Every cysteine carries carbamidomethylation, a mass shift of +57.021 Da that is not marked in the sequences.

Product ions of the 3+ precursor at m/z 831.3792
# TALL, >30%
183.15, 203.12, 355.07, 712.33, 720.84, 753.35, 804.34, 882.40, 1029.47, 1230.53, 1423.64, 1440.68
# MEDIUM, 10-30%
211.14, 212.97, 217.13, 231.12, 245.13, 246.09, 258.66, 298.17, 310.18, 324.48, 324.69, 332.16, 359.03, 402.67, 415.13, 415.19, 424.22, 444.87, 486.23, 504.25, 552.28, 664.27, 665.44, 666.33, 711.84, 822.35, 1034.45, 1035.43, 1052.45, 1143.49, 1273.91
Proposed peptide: VMPFSTACGTPLSNFESNQNYK
Posterior probability: 99%
Mods: only the fixed ones; Intensity explained: 72%; Cleavages seen: 11 of 21; Protein: Isoleucine--tRNA ligase, cytoplasmic (Iars1, Q8BU30); Taxon: Mus musculus; Measured neutral mass: 2491.116 Da
Identified fragments:
ion	m/z
y2+ +YK	310.18
y3+ +N	424.22
y4+ +Q	552.28
y5+ +N	666.33
y6+ +S	753.35
y7+ +E	882.40
y8+ +F	1029.47
y9+ +N	1143.49
y10+ +S	1230.53
y12+ +PL	1440.68
y12++	720.84
b2+ +VM	231.12
b10+	1052.45
y12-NH3+	1423.64
y12-H2O++	711.84
y12-NH3++	712.33
b10-H2O+	1034.45
a2+	203.12
PL-CO internal	183.15
PL internal	211.14
PF-CO internal	217.13
PF internal	245.13
PLS internal	298.17
PFS internal	332.16
PFSTA internal	504.25

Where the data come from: In terms of species, the sample is from Mus musculus. Recorded for this sample: strain: B16F10; material: cells; genotype: stable expression of TurboID-MFN2; extract: streptavidin pull-down of biotinylated proteins. Proteolytic enzyme: trypsin. How were the spectra acquired? On Q Exactive, using HCD.